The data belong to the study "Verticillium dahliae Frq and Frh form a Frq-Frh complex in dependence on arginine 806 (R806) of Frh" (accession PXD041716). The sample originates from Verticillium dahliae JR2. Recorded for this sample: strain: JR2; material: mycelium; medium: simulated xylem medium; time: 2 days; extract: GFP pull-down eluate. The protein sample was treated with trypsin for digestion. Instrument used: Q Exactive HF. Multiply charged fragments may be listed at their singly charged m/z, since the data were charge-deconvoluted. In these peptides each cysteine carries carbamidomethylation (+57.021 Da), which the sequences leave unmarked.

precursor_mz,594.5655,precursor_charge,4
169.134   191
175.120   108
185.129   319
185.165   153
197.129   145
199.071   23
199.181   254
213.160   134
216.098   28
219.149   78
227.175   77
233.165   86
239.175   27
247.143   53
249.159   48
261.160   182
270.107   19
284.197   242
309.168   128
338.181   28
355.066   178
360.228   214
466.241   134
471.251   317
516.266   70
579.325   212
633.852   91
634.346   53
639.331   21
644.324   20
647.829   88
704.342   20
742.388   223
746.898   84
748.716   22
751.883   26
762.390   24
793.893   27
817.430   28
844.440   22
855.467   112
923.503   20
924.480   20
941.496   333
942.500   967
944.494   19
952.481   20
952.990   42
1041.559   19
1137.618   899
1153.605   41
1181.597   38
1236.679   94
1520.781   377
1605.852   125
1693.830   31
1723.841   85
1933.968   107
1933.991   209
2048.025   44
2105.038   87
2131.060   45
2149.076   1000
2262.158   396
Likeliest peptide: LLTNPLHGSPLLPELYLQYR, carrying a calcium ion in place of two protons (+37.947 Da) at an undetermined site
Posterior probability: 90%
Precursor neutral mass: 2374.233 Da
Fragment ions:
169.134   191 = unassigned
175.120   108 = y1
185.129   319 = unassigned
185.165   153 = unassigned
197.129   145 = unassigned
199.071   23 = unassigned
199.181   254 = a2
213.160   134 = unassigned
216.098   28 = unassigned
219.149   78 = unassigned
227.175   77 = b2
233.165   86 = unassigned
239.175   27 = unassigned
247.143   53 = unassigned
249.159   48 = unassigned
261.160   182 = unassigned
270.107   19 = unassigned
284.197   242 = unassigned
309.168   128 = unassigned
338.181   28 = y2
355.066   178 = unassigned
360.228   214 = unassigned
466.241   134 = y3
471.251   317 = unassigned
516.266   70 = unassigned
579.325   212 = y4
633.852   91 = unassigned
634.346   53 = unassigned
639.331   21 = unassigned
644.324   20 = unassigned
647.829   88 = unassigned
704.342   20 = unassigned
742.388   223 = y5
746.898   84 = unassigned
748.716   22 = unassigned
751.883   26 = b14-H2O^2
762.390   24 = unassigned
793.893   27 = y13^2
817.430   28 = b15^2
844.440   22 = unassigned
855.467   112 = y6
923.503   20 = unassigned
924.480   20 = unassigned
941.496   333 = unassigned
942.500   967 = unassigned
944.494   19 = unassigned
952.481   20 = unassigned
952.990   42 = unassigned
1041.559   19 = unassigned
1137.618   899 = unassigned
1153.605   41 = unassigned
1181.597   38 = unassigned
1236.679   94 = unassigned
1520.781   377 = b14
1605.852   125 = unassigned
1693.830   31 = unassigned
1723.841   85 = y14
1933.968   107 = unassigned
1933.991   209 = y16
2048.025   44 = y17
2105.038   87 = unassigned
2131.060   45 = y18-H2O
2149.076   1000 = y18
2262.158   396 = y19